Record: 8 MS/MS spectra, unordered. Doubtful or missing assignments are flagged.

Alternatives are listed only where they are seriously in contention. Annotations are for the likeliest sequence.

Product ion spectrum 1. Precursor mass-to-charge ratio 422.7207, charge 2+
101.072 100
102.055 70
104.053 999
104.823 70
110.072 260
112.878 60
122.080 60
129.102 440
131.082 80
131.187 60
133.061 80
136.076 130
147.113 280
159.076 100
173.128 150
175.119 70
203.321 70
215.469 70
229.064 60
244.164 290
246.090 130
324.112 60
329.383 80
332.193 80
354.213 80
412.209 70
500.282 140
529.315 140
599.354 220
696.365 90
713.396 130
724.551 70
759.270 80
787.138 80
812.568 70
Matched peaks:
- y_1 +K, 147.113
- y_2 +P, 244.164
- y_4 +QQ, 500.282
- y_5 +V, 599.354
- y_6 +N, 713.396
- b_2 +MN, 246.090
- y_1-H2O, 129.102
- y_3-H2O, 354.213
- y_6-NH3, 696.365
- b_2-NH3, 229.064
- immonium Q, 101.072
- immonium M, 104.053
Interpretation: MNVQQPK, 0.99
Matched intensity: 59% | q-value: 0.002

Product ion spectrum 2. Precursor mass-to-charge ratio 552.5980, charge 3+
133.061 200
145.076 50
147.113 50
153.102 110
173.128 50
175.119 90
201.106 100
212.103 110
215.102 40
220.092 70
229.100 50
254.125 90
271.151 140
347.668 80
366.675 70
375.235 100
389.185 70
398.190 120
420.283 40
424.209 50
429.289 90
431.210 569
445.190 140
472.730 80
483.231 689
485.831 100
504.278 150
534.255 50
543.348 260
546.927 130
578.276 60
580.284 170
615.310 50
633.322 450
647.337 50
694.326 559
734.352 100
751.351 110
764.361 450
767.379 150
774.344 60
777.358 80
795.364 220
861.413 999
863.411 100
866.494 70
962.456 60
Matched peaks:
- y_1 +R, 175.119
- y_3 +TV, 375.235
- y_4 +E, 504.278
- y_5 +E, 633.322
- y_6 +M, 764.361
- y_7 +P, 861.413
- y_7²⁺, 431.210
- y_8 +T, 962.456
- b_2 +NR, 271.151
- b_4 +PD, 483.231
- b_5 +P, 580.284
- b_6 +N, 694.326
- b_6²⁺, 347.668
- b_7²⁺ +T, 398.190
- y_5-H2O, 615.310
- y_8-H2O²⁺, 472.730
- y_10-H2O²⁺, 578.276
- b_2-NH3, 254.125
- b_7-H2O, 777.358
- b_7-H2O²⁺, 389.185
- prec-NH3³⁺, 546.927
- int. PM-CO, 201.106
- int. PN, 212.103
- int. PM, 229.100
Interpretation: NRPDPNTPMEETVR, 0.99
Matched intensity: 71% | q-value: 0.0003

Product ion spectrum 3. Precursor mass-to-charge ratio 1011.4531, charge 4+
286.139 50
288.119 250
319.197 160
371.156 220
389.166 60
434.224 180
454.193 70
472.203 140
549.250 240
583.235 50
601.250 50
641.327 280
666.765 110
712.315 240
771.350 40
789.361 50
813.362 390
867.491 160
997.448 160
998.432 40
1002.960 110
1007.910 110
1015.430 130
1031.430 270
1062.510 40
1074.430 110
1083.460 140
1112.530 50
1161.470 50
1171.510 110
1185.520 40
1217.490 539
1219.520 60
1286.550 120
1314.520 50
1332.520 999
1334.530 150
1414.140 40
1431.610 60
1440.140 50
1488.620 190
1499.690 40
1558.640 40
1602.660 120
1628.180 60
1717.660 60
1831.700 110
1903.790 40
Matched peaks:
- y_3 +ATK, 319.197
- y_4 +D, 434.224
- y_5 +D, 549.250
- y_6 +Y, 712.315
- y_7 +T, 813.362
- y_8 +W(diox), 1031.430
- y_10 +GE, 1217.490
- y_11 +D, 1332.520
- y_11²⁺, 666.765
- y_13 +GV, 1488.620
- y_14 +N, 1602.660
- b_3 +GET, 288.119
- b_4 +T, 389.166
- b_8, 789.361
- y_11-H2O, 1314.520
- y_25-NH3²⁺, 1440.140
- b_4-H2O, 371.156
- b_5-H2O, 472.203
- b_6-H2O, 601.250
- b_8-H2O, 771.350
- b_20-NH3²⁺, 1062.510
- int. AVD, 286.139
Interpretation: GETTTEAVDAATAEKVFKQYANDNGVDGEW(diox)TYDDATK, 0.40

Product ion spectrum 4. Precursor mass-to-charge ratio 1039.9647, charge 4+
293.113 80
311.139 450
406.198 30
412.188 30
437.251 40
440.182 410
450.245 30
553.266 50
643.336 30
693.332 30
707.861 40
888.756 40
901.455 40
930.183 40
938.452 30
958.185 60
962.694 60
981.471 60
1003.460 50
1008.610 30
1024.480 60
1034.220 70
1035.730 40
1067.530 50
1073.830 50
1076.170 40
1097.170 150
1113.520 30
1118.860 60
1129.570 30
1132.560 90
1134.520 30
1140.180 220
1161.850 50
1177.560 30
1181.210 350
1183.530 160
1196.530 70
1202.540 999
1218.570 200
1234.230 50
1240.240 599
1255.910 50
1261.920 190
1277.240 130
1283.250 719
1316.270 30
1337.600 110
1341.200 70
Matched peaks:
- y_3 +FQR, 450.245
- y_5 +NE, 693.332
- y_9, 1129.570
- y_10²⁺ +R, 643.336
- y_11²⁺ +E, 707.861
- y_17²⁺, 1067.530
- b_2 +FY, 311.139
- b_3 +E, 440.182
- b_4 +L, 553.266
- a_3, 412.188
Interpretation: FYELGEEAM(ox)EMFREDEGYIKEEERPLPENEFQR picked at isotope +1, 0.10; or FYELGEEAM(ox)EMFR(cit)EDEGYIKEEERPLPENEFQR, 0.10; or FYELGEEAMEM(ox)FR(cit)EDEGYIKEEERPLPENEFQR, 0.10

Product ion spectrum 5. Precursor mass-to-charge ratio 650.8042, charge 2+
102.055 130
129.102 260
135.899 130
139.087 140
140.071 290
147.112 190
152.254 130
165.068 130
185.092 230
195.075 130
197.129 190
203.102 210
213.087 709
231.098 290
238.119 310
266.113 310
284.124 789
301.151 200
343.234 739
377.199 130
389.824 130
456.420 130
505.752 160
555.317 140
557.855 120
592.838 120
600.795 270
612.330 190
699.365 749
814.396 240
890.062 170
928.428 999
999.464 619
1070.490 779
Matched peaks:
- y_1 +K, 147.112
- y_3 +PV, 343.234
- y_5 +PD, 555.317
- y_6 +G, 612.330
- y_7 +S, 699.365
- y_8 +N(deam), 814.396
- y_9 +N, 928.428
- y_10 +A, 999.464
- y_11 +A, 1070.490
- b_2 +ET, 231.098
- y_1-H2O, 129.102
- b_2-H2O, 213.087
- b_3-H2O, 284.124
- a_1, 102.055
- a_2, 203.102
- int. PV, 197.129
Interpretation: ETAANN(deam)SGPDPVK, 0.95
Matched intensity: 69% | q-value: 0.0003

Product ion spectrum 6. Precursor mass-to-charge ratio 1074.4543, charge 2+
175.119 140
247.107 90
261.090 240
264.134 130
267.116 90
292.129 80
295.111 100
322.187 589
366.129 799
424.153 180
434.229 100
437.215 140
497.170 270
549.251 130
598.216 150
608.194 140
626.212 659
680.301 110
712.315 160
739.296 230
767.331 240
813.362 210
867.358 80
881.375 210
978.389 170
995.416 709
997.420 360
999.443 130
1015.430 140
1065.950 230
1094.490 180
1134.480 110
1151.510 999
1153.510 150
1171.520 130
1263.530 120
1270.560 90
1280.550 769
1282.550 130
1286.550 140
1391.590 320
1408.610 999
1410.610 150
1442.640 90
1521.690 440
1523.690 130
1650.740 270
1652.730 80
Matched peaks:
- y_1 +R, 175.119
- y_2 +F, 322.187
- y_3 +D, 437.215
- y_5 +NE, 680.301
- y_6 +S, 767.331
- y_7 +N, 881.375
- y_8 +N, 995.416
- y_9 +V, 1094.490
- y_10 +G, 1151.510
- y_11 +E, 1280.550
- y_12 +Q, 1408.610
- y_13 +I, 1521.690
- y_14 +E, 1650.740
- b_3 +SDY, 366.129
- b_4 +M, 497.170
- b_5 +E, 626.212
- b_6 +I, 739.296
- b_7 +Q, 867.358
- y_11-NH3, 1263.530
- y_12-NH3, 1391.590
- b_8-H2O, 978.389
- b_10-H2O, 1134.480
- a_5, 598.216
- int. ME, 261.090
- int. YM-CO, 267.116
- int. YM, 295.111
- int. YME, 424.153
Interpretation: SDYMEIQEGVNNSNEDFR picked at isotope +1, 0.99
Matched intensity: 76% | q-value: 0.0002

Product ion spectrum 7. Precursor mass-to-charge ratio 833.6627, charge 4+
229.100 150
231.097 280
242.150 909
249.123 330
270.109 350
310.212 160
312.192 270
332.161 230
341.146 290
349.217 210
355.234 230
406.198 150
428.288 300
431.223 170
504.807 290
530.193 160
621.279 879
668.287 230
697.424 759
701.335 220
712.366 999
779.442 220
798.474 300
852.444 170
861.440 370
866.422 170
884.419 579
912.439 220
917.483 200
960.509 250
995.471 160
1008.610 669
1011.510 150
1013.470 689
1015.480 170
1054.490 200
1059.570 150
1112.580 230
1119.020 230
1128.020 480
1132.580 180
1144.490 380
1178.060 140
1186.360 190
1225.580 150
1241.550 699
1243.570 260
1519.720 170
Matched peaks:
- y_6, 712.366
- y_8 +GD, 884.419
- y_9 +E, 1013.470
- y_10 +M, 1144.490
- y_11 +P, 1241.550
- y_11²⁺, 621.279
- b_2 +LQ, 242.150
- b_3 +L, 355.234
- b_7, 861.440
- b_8 +V, 960.509
- b_9 +V, 1059.570
- y_22-H2O²⁺, 1225.580
- int. PM, 229.100
- int. GDP, 270.109
- int. PFS, 332.161
- int. LEY, 406.198
- int. PMEGD, 530.193
Interpretation: LQLEYVDVVFANRP(ox)DPNTPMEGDPFSSFK picked at isotope +3, 0.45; or LQLEYVDVVFANRPDP(ox)NTPMEGDPFSSFK picked at isotope +3, 0.45
The site of the modification is ambiguous.

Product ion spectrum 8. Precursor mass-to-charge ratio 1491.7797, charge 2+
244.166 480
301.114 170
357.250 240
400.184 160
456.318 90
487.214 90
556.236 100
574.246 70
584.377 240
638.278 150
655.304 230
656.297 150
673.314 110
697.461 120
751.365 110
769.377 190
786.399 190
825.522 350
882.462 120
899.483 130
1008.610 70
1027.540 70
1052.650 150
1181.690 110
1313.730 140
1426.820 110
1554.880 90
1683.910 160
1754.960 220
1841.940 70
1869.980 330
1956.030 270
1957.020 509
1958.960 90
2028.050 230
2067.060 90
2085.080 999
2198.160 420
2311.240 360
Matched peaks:
- y_2 +PK, 244.166
- y_3 +L, 357.250
- y_4 +V, 456.318
- y_5 +Q, 584.377
- y_6 +I, 697.461
- y_8 +GA, 825.522
- y_10 +NI, 1052.650
- y_11 +E, 1181.690
- y_15, 1683.910
- y_16 +A, 1754.960
- y_18 +SN, 1956.030
- b_3 +NEG, 301.114
- b_4 +V, 400.184
- b_5 +S, 487.214
- b_6 +S, 574.246
- b_7 +V, 673.314
- b_8 +L, 786.399
- b_9 +L, 899.483
- b_11 +GA, 1027.540
- y_20-NH3, 2067.060
- b_6-H2O, 556.236
- b_7-H2O, 655.304
- b_7-NH3, 656.297
- b_8-NH3, 769.377
- b_9-NH3, 882.462
- y_18 M+1, 1957.020
Interpretation: NEGVSSVLLGASNAEQ(deam)LMENIGAIQVLPK, 0.55; or NEGVSSVLLGASNAEQLMEN(deam)IGAIQVLPK, 0.10
The site of the modification is ambiguous.

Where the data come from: Material from Mus musculus was analysed. The sample was digested using trypsin. The instrument used was Q Exactive.